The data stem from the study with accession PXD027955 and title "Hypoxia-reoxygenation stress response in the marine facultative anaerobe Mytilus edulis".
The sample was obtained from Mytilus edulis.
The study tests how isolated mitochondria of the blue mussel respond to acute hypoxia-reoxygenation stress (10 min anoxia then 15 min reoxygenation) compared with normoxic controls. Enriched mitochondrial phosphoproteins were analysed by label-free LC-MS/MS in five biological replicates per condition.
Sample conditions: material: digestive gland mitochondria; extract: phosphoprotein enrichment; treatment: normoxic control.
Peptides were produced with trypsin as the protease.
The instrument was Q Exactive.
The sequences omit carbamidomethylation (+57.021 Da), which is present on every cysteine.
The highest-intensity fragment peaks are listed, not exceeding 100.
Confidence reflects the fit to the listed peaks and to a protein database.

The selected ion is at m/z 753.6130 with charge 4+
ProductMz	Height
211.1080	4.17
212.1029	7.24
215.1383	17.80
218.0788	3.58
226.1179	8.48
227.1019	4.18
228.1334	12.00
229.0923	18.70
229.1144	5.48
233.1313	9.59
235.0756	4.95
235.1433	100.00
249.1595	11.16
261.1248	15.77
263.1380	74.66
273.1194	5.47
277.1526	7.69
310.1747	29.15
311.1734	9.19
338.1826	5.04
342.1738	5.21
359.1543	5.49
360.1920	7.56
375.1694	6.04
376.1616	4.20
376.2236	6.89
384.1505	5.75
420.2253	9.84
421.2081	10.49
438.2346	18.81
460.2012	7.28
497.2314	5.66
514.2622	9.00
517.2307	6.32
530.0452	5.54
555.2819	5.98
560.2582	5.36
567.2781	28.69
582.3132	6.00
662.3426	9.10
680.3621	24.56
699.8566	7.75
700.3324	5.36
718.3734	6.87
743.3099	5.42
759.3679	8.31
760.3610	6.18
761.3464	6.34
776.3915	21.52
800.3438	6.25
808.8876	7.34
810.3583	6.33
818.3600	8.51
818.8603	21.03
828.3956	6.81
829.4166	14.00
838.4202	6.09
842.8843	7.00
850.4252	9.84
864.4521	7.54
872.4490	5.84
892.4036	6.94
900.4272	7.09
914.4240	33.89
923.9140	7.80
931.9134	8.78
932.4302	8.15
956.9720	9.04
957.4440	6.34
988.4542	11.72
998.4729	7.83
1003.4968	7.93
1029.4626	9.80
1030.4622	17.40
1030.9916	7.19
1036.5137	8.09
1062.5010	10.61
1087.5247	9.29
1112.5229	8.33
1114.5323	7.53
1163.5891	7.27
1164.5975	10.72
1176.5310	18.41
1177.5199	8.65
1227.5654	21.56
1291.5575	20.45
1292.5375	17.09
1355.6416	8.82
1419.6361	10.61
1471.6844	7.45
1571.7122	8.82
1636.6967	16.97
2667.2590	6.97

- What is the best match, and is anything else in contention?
  VYLTANNLM[Oxidation]LNITDKDFDSM[Oxidation]LEQYK
Est. probability: 99%

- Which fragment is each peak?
  211.11 is y3-NH3++ | 215.14 is internal LT | 228.13 is internal NL | 229.09 is internal NN | 233.13 is internal LM[Oxidation]-CO | 235.08 is internal SM[Oxidation] | 235.14 is a2+ | 249.16 is internal YL-CO | 261.12 is internal LM[Oxidation] | 263.14 is b2+ | 277.15 is internal YL | 310.17 is y2+ | 342.17 is internal NNL | 359.15 is internal DKD | 375.17 is internal NLM[Oxidation] | 376.22 is b3+ | 420.23 is y3-H2O+ | 421.21 is y3-NH3+ | 438.23 is y3+ | 460.20 is internal TDKD | 567.28 is y4+ | 662.34 is b6+ | 680.36 is y5+ | 759.37 is b7-NH3+ | 776.39 is b7+ | 810.36 is y6-NH3+ | 818.36 is y13++ | 850.43 is y7-CH4SO+ | 872.45 is b8-NH3+ | 914.42 is y7+ | 931.91 is y15++ | 988.45 is y16++ | 1029.46 is y8+ | 1036.51 is b9+ | 1112.52 is y9-CH4SO+ | 1176.53 is y9+ | 1291.56 is y10+ | 1355.64 is y11-CH4SO+ | 1419.64 is y11+ | 1571.71 is y13-CH4SO+

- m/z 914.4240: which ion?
  The ion y7+ accounts for m/z 914.4240: the last 7 residues (SMLEQYK), charge 1+.

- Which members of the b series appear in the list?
  b2, b3, b6, b7 and b9.

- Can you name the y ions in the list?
  y2, y3, y4, y5, y7, y8, y9, y10, y11, y13, y15 and y16.

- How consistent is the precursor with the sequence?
  -2.5 ppm, based on a calculated m/z of 753.6149.